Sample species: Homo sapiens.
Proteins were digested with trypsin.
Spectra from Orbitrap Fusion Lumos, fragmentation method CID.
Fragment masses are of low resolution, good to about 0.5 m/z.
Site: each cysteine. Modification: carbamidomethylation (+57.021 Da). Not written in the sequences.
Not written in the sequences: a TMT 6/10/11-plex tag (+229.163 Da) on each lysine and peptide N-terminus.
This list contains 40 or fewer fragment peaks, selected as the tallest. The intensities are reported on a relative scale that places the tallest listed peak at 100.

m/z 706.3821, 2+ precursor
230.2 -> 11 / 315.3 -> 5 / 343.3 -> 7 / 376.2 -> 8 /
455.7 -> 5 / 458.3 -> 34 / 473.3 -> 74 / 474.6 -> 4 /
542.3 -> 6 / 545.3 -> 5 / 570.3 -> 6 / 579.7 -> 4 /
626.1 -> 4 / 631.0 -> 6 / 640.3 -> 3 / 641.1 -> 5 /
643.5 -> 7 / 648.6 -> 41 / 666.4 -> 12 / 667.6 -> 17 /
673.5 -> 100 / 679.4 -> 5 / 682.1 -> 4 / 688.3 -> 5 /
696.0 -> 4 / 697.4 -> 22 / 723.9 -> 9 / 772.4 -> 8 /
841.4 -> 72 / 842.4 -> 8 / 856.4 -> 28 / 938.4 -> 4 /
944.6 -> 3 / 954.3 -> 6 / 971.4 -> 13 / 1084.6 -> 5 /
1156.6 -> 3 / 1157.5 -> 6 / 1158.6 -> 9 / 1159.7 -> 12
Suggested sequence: LDSQVS(+79.97)PK, 90%; alternatively IDSNIS(+79.97)PK, 10%
Theoretical neutral mass: 1410.7525 Da; Precursor error: -2.0 ppm; Intensity explained: 68%; Bond coverage: 7 of 7; Source protein: N-acetyltransferase ESCO1 (ESCO1, Q5FWF5); Location: 407-414; Organism: Homo sapiens; Precursor neutral mass: 1410.750 Da; Order not shown by the fragments: none
Fragment ions (first sequence): 315.3 -> a1, 343.3 -> b1, 376.2 -> y1, 458.3 -> b2, 473.3 -> y2, 542.3 -> y3-H3PO4, 545.3 -> b3, 640.3 -> y3, 673.5 -> b4, 697.4 -> precursor-H2O²⁺, 772.4 -> b5, 841.4 -> b6-H3PO4, 842.4 -> b6-H3PO4 M+1, 856.4 -> y6-H3PO4, 938.4 -> b7-H3PO4, 971.4 -> y7-H3PO4